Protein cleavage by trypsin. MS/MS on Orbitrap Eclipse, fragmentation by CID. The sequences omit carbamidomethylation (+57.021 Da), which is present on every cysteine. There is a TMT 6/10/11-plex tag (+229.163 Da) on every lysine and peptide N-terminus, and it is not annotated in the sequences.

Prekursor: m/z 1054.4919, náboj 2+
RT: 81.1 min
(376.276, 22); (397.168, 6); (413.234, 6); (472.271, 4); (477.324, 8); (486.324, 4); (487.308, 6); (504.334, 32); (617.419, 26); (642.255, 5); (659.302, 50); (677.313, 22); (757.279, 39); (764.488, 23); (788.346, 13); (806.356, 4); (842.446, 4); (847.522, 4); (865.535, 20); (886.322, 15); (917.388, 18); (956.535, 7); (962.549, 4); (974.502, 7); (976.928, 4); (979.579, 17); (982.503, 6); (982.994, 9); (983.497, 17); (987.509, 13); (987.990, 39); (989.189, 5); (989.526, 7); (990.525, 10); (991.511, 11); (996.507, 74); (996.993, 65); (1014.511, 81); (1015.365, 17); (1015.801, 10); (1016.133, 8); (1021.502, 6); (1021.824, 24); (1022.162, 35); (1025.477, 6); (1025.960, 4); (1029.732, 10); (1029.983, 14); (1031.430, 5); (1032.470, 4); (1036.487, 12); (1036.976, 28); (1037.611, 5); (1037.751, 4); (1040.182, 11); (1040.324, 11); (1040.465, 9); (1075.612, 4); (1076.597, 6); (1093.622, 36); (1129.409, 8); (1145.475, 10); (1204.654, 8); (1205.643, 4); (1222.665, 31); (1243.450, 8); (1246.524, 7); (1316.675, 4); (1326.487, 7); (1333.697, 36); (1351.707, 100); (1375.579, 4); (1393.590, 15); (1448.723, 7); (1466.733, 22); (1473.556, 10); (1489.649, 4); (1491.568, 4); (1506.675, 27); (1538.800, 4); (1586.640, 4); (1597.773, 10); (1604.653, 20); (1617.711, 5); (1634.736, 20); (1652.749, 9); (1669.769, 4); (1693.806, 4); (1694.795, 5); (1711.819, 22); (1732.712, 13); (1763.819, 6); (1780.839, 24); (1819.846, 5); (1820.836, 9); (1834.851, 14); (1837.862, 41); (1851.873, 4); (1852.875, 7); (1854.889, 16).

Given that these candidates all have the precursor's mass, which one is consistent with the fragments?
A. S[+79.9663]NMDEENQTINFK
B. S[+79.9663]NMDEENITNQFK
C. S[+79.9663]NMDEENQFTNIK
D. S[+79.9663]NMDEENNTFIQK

Select D (S[+79.9663]NMDEENNTFIQK).

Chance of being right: 99%
Annotation: y1 at 376.28, b1 at 397.17, b2-H3PO4 at 413.23, y2-H2O at 486.32, y2-NH3 at 487.31, y2 at 504.33, y3 at 617.42, b3 at 642.26, b4-H3PO4 at 659.30, b4 at 757.28, y4 at 764.49, b5-H3PO4 at 788.35, y5-H2O at 847.52, y5 at 865.54, b5 at 886.32, b6-H3PO4 at 917.39, y6-NH3 at 962.55, y6 at 979.58, b6 at 1015.37, b7-H3PO4 at 1031.43, y7-H2O at 1075.61, y7-NH3 at 1076.60, y7 at 1093.62, b7 at 1129.41, b8-H3PO4 at 1145.48, y8-H2O at 1204.65, y8-NH3 at 1205.64, y8 at 1222.67, b8 at 1243.45, b9-H3PO4 at 1246.52, b9-H2O at 1326.49, y9-H2O at 1333.70, y9 at 1351.71, b10-H3PO4 at 1393.59, y10-H2O at 1448.72, y10 at 1466.73, b10-H2O at 1473.56, b10 at 1491.57, b11-H3PO4 at 1506.68, b11-H2O at 1586.64, y11 at 1597.77, b11 at 1604.65, b12-H3PO4 at 1634.74, y12-H2O at 1693.81, y12-NH3 at 1694.80, y12 at 1711.82, b12 at 1732.71